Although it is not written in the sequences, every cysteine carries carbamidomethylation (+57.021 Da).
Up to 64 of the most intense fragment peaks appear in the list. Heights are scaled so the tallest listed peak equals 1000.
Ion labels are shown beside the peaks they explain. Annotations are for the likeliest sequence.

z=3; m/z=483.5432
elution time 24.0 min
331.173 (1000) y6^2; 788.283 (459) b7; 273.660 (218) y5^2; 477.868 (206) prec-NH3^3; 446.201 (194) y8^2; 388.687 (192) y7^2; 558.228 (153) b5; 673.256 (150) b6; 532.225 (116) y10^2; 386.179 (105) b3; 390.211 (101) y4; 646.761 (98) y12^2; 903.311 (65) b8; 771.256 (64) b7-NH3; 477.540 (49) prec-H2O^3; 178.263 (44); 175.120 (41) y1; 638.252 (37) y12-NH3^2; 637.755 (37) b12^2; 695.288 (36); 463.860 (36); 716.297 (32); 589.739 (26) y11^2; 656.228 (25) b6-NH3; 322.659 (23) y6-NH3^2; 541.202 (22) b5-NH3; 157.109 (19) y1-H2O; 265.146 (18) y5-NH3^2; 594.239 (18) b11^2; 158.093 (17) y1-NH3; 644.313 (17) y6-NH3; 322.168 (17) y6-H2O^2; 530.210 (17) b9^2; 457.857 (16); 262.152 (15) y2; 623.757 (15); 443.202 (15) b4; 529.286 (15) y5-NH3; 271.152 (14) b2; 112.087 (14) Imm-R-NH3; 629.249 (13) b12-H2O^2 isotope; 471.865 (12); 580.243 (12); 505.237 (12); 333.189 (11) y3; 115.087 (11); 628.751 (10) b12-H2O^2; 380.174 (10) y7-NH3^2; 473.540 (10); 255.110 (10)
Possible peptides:
* RNDGDDDDRGASR: confident
Molecular formula: C52H85N23O26 | Monoisotopic mass: 1447.6036 Da | Error: +2.9 ppm | Share of listed intensity explained: 94% | Cleavages seen: 12 of 12 | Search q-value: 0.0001 | Neutral mass: 1447.608 Da | Order taken from the database: none

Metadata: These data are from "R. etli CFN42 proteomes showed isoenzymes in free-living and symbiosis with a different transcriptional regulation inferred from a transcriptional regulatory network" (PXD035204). The sample was obtained from Rhizobium etli CFN 42. Recorded for this sample: strain: CFN42; material: free-living cells; setting: free-living culture; time: 6 h growth; medium: minimal medium with ammonium chloride and succinate. Protein digestion was performed with trypsin. Fragment spectra were generated by HCD and measured on LTQ.